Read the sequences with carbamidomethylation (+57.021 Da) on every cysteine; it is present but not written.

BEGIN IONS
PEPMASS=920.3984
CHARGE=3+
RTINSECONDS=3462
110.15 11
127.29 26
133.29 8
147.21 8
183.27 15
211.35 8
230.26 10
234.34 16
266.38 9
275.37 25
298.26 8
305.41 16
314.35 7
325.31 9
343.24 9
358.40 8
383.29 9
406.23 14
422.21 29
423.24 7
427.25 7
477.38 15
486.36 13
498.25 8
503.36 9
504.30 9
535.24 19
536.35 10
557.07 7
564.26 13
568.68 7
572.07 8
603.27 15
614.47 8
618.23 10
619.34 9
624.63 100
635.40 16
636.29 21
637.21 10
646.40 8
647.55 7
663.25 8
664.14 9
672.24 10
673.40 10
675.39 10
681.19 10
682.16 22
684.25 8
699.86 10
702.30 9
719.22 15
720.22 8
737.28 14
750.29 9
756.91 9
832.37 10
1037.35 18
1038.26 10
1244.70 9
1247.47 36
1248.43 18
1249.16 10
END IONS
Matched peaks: 147.21: y1 | 234.34: y2 | 305.41: y3 | 406.23: y4 | 422.21: b3 | 423.24: b3 13C | 477.38: y5 | 535.24: b4 | 564.26: y6 | 618.23: b5-H2O or y7-NH3 | 624.63: y13^2+ | 635.40: y7 | 636.29: b5 | 637.21: b5 13C | 699.86: b11^2+ | 719.22: b6-H2O | 737.28: b6 | 750.29: y8 | 756.91: b12^2+ | 832.37: b7-H2O | 1037.35: y11 | 1038.26: y11 13C | 1247.47: y13 | 1248.43: y13 13C
Peptide candidates:
* NCM(+15.99)LTTLCCGK(+43.01)NPLGDDDASATASK (fairly high, 90%)
Precursor error: +2.4 ppm
Share of listed intensity explained: 52%
Bonds covered: 15 of 24
Protein: Rhodopsin (Rho, P15409)
Protein positions: 315-339
Order not shown by the fragments: N1-M3, L7-K11, P13-L14, G15-D17

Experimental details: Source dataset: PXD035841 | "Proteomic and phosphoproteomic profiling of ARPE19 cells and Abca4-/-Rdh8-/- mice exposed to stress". Species listed for the study: Homo sapiens and Mus musculus. Conditions of this sample: genotype: Abca4-/-Rdh8-/- double knockout; material: retina. The digest was prepared with trypsin. Spectra were acquired by HCD fragmentation; the instrument was Orbitrap Fusion Lumos. Fragments were measured at unit resolution, so match them within 0.5 m/z.